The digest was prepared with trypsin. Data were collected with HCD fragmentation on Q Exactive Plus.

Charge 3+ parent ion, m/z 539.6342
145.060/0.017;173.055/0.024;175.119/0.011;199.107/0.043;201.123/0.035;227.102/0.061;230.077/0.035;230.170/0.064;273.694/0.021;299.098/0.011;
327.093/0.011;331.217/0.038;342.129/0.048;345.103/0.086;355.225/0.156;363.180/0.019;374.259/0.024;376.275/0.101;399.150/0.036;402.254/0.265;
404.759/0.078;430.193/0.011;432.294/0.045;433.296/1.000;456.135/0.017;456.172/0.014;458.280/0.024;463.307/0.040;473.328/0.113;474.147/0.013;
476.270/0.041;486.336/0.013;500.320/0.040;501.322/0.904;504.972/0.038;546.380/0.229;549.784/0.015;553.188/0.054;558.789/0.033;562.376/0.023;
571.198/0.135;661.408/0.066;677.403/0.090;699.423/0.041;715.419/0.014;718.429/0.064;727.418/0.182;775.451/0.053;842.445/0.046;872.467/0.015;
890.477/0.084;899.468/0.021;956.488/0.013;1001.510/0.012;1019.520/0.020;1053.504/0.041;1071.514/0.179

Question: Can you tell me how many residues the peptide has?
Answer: Length: 12 residues.

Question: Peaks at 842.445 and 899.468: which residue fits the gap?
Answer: A difference of 57.023 is observed; it matches glycine (G), residue mass 57.021.

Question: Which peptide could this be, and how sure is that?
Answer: {"(tmt)-TAVPEN(deam)GGDIGK(tmt)": "99%"}

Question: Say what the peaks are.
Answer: 145.060 (int(N(deam)G-CO)), 173.055 (int(N(deam)G)), 199.107 (int(PE-CO)), 227.102 (int(PE)), 230.077 (int(N(deam)GG)), 230.170 (tag ion), 273.694 (y3^2+), 331.217 (b1), 342.129 (int(PEN(deam))), 345.103 (int(N(deam)GGD)), 374.259 (a2), 376.275 (y1), 399.150 (int(PEN(deam)G)), 402.254 (b2), 433.296 (y2), 456.172 (int(PEN(deam)GG)), 473.328 (a3), 501.322 (b3), 546.380 (y3), 549.784 (y9-H2O^2+), 558.789 (y9^2+), 571.198 (int(PEN(deam)GGD)), 661.408 (y4), 699.423 (a5), 718.429 (y5), 727.418 (b5), 775.451 (y6), 842.445 (b6), 872.467 (y7-H2O), 890.477 (y7), 899.468 (b7), 956.488 (b8), 1001.510 (y8-H2O), 1019.520 (y8), 1053.504 (b9-H2O), 1071.514 (b9)

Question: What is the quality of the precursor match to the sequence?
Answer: The calculated m/z is 539.6347, so the error is -0.9 ppm.